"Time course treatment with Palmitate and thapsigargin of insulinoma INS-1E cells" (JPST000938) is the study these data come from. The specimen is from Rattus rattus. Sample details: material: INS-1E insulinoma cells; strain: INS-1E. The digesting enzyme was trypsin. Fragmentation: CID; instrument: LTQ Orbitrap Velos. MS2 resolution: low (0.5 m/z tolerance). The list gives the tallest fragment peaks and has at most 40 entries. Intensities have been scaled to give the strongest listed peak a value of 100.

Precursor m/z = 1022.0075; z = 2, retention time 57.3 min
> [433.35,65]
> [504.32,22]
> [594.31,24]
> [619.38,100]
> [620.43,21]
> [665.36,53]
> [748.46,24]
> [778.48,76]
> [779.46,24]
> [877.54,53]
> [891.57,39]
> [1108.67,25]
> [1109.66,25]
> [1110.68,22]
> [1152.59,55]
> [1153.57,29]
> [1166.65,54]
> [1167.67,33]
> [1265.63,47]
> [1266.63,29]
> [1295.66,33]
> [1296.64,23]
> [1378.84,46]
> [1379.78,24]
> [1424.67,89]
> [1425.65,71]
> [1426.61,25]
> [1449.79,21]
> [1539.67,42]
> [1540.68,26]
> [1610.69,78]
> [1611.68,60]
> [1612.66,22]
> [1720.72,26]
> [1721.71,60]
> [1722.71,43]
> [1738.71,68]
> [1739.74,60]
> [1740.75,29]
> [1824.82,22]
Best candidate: (itraq8)-QADEEFQILANSW(diox)R
Estimated probability: 85%
Competing matches: none close
Mods: an iTRAQ 8-plex tag on the N-terminus and dioxidation on W13; Chemical formula: C82[13C]7H135N24[15N]O30; Precursor error: -0.4 ppm; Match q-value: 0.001; Neutral mass: 2042.000 Da; Residues the ladder does not order: F6-Q7, N11-R14
Annotation:
- b1, 433.35
- b2, 504.32
- y4, 594.31
- b3, 619.38
- b3 M+1, 620.43
- y5, 665.36
- b4, 748.46
- y6, 778.48
- y6 M+1, 779.46
- b5, 877.54
- y7, 891.57
- b7, 1152.59
- b7 M+1, 1153.57
- y9, 1166.65
- y9 M+1, 1167.67
- b8, 1265.63
- b8 M+1, 1266.63
- y10, 1295.66
- y10 M+1, 1296.64
- b9, 1378.84
- b9 M+1, 1379.78
- y11, 1424.67
- y11 M+1, 1425.65
- b10, 1449.79
- y12, 1539.67
- y12 M+1, 1540.68
- y13, 1610.69
- y13 M+1, 1611.68